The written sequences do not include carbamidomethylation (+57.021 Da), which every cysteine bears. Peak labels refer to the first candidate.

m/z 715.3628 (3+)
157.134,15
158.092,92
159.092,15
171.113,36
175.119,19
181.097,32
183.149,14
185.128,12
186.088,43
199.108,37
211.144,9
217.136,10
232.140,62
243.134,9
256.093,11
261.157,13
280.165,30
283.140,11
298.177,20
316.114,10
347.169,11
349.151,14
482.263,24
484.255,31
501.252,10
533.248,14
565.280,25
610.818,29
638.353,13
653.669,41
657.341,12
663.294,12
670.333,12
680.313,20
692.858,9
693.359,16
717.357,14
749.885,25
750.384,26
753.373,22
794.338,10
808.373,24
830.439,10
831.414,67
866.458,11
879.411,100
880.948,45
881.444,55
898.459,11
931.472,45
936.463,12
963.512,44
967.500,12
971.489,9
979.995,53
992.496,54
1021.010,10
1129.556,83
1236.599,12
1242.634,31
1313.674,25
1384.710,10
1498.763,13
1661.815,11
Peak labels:
ion	m/z
internal-AI-28	157.134
a2	158.092
W immonium	159.092
internal-PT-28	171.113
y1	175.119
internal-PT-18	181.097
internal-AI	185.128
b2	186.088
internal-PT	199.108
y2	232.140
internal-PTV-18	280.165
b3	283.140
internal-PTV	298.177
y3	347.169
internal-YNA	349.151
y4	533.248
y9^2	565.280
y17^3	653.669
y11^2	657.341
y5-17	663.294
y5	680.313
y12^2	692.858
y12^2 13C	693.359
y13^2	749.885
y13^2 13C	750.384
y6	808.373
y7	879.411
y15^2	880.948
y15^2 13C	881.444
y16^2	931.472
y17-17^2	971.489
y17^2	979.995
y8	992.496
y9	1129.556
y10	1242.634
y11	1313.674
y12	1384.710
y13	1498.763
y14	1661.815
Top hit: NAPTVYNAAIHIAQFWDGR
Certainty: firm, 99%
Molecular formula: C98H142N28O27
Calculated monoisotopic mass: 2143.0599 Da
Error: +3.1 ppm
Matched intensity: 74%
Bonds covered: 17 of 18
Source protein: Cytochrome c peroxidase (cpx, O66533)
Residues: 101-119
Organism: Aquifex aeolicus

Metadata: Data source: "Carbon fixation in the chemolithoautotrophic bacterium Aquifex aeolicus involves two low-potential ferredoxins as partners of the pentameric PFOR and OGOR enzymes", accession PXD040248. Material from Aquifex aeolicus was analysed. Conditions of this sample: strain: VF5; material: cells; medium: SME mineral medium with thiosulfate under H2/CO2; time: late exponential phase; extract: total protein extract (5% SDS), S-Trap digestion. Protein digestion was performed with trypsin. MS2 spectra: HCD, acquired on Q Exactive.